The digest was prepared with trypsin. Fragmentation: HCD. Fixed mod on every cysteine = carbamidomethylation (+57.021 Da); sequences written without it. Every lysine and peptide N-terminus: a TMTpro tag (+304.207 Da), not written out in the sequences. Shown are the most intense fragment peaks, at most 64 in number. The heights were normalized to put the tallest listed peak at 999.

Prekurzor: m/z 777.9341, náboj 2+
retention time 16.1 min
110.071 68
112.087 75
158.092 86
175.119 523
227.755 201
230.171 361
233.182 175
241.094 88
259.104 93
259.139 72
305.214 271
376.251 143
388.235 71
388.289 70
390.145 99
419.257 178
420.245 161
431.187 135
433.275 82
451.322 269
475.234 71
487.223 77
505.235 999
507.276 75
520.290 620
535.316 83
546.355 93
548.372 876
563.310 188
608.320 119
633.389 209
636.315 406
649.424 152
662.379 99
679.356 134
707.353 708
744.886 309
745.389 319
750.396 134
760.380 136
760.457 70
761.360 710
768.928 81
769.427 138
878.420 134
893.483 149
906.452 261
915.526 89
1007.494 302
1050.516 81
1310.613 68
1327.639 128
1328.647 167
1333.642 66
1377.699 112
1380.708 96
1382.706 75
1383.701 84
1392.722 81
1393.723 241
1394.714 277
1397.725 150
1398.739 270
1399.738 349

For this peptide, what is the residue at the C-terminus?
K = lysine.

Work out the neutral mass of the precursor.
1553.854 Da, from (m/z − 1.00728) × 2.

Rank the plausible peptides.
NGSVDETPK
Match probability: 99%
Could also be: none

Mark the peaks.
{"y1": 451.32, "y2": 548.37, "y3": 649.42, "y5": 893.48, "b1": 419.26, "b3": 563.31, "b4": 662.38, "b6": 906.45, "b7": 1007.49, "y4-H2O": 760.46, "b5-NH3": 760.38, "a3": 535.32, "prec-H2O++": 768.93, "prec-NH3++": 769.43, "intact tag": 305.21}

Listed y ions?
y1, y2, y3 and y5.

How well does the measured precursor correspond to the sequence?
The deviation from the calculated m/z of 777.9346 is -0.6 ppm.

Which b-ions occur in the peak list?
b1, b3, b4, b6 and b7.

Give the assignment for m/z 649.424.
The ion at m/z 649.424 is y3, corresponding to the last 3 residues (TPK), charge 1+.